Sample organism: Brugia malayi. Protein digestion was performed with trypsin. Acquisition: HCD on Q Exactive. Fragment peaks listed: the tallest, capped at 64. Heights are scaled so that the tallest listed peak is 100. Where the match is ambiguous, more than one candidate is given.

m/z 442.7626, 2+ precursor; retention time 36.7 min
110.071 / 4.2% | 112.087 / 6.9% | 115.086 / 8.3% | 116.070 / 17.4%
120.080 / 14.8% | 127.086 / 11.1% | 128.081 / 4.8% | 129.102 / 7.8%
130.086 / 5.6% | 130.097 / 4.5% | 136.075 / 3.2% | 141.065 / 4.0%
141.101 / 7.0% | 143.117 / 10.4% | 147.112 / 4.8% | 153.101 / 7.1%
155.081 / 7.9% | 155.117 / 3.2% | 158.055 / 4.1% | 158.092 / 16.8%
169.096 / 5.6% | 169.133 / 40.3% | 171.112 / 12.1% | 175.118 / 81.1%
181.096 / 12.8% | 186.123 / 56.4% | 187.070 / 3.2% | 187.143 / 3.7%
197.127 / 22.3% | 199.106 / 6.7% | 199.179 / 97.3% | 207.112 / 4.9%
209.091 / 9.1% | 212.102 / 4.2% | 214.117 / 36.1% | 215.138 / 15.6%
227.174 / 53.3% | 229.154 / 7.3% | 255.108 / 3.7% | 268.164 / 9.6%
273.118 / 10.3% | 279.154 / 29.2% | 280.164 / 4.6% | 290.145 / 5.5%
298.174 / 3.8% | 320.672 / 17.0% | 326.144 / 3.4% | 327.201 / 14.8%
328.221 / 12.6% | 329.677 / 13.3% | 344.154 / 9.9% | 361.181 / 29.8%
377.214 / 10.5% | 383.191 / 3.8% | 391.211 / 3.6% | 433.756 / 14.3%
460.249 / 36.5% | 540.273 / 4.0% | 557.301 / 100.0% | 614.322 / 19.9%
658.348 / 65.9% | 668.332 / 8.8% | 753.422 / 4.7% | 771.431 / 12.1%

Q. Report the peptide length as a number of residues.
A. Residues: 8.

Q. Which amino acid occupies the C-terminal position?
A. It is arginine (R).

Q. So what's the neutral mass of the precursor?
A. Taking the proton mass 1.00728 off the m/z and then multiplying by 2 gives 883.511 Da.

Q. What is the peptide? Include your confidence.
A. ILTPVADR
Certainty: 99%

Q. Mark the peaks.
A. 175.118 (y1) | 290.145 (y2) | 361.181 (y3) | 460.249 (y4) | 557.301 (y5) | 279.154 (y5²⁺) | 658.348 (y6) | 329.677 (y6²⁺) | 771.431 (y7) | 227.174 (b2) | 328.221 (b3) | 158.092 (y1-NH3) | 273.118 (y2-NH3) | 344.154 (y3-NH3) | 540.273 (y5-NH3) | 320.672 (y6-H2O²⁺) | 753.422 (y7-H2O) | 377.214 (y7-H2O²⁺) | 199.179 (a2) | 433.756 (precursor-H2O²⁺) | 143.117 (internal VA-CO) | 169.133 (internal PV-CO) | 171.112 (internal VA) | 181.096 (internal TP-H2O) | 187.070 (internal AD) | 187.143 (internal LT-CO) | 197.127 (internal PV) | 199.106 (internal TP) | 215.138 (internal LT) | 268.164 (internal PVA) | 280.164 (internal TPV-H2O) | 298.174 (internal TPV) | 383.191 (internal PVAD) | 112.087 (imm. R-NH3)

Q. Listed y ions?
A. y1, y2, y3, y4, y5, y6 and y7.

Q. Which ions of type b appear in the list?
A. b2 and b3.

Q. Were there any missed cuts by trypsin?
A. None were missed.